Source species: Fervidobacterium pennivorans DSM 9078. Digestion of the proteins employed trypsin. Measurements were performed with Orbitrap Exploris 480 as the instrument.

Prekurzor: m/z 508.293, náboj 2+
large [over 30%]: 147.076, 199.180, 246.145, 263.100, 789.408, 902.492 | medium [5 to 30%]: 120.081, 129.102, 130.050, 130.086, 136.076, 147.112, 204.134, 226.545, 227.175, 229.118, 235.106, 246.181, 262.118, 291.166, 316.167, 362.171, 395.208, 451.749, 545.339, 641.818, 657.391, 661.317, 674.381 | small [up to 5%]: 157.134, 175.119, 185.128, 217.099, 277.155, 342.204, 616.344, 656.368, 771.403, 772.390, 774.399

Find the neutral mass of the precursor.
Take the m/z, subtract 1.00728, multiply what remains by 2, and you get 1014.571 Da.

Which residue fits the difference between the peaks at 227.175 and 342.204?
For a gap of 115.029, the match is aspartate (D), with residue mass 115.027.

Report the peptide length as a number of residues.
It contains 8 residues.

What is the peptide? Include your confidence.
ILDELREK
How sure: high, 99%

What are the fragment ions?
129.102: y1-H2O, 130.086: y1-NH3, 147.112: y1, 199.180: a2, 227.175: b2, 229.118: int LD, 342.204: b3, 395.208: y6++, 451.749: y7++, 545.339: y4, 656.368: y5-H2O, 674.381: y5, 771.403: y6-H2O, 789.408: y6, 902.492: y7

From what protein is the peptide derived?
Metal-dependent hydrolase related to alanyl-tRNA synthetase HxxxH domain protein (Ferpe_0979, H9UC46), residues 260 to 267.